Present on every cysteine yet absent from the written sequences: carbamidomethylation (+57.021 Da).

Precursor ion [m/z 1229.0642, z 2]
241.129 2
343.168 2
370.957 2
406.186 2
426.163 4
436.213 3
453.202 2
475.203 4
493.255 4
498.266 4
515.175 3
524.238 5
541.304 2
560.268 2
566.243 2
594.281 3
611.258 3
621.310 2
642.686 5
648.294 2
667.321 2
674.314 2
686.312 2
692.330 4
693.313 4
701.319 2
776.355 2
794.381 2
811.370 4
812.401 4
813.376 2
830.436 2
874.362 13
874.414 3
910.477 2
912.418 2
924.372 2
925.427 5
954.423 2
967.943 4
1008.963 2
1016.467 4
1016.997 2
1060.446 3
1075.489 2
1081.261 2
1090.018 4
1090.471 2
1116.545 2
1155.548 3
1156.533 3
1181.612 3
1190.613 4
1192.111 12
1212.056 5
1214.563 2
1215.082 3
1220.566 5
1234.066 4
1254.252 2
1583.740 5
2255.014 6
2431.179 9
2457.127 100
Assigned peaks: 426.163 y3 | 453.202 b4 | 524.238 b5 | 611.258 b6 | 692.330 b7-H2O | 811.370 b8 | 874.362 y7 | 874.414 y17²⁺ | 925.427 b10 | 1016.467 b21²⁺ | 1090.018 b22²⁺ | 1155.548 b23²⁺ | 1220.566 p-NH3²⁺ | 1583.740 b17 | 2255.014 y22
Proposed sequence: TTYSASVTGGGTSVNSIPHDVFME
Probability correct: 0.90
Could also be: none in contention
Formula: C105H161N27O39S | Calculated mass: 2456.1166 Da | Precursor mass error: -1.1 ppm | Intensity explained: 22% | Bond coverage: 11 of 23 | Precursor neutral mass: 2456.114 Da | Peptide ends: one end was not made by the enzyme | Stretches of unproven order: Y3-S4, G11-I17, P18-V21

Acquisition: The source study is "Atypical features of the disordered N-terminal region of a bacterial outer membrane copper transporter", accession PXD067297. The analysed material came from Caulobacter vibrioides NA1000. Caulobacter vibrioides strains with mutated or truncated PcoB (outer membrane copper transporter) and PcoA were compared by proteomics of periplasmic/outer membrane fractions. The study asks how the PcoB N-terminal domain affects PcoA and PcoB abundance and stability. The sample: strain: NA1000; medium: PYE. The sample was digested using trypsin. Spectrometer: timsTOF Pro.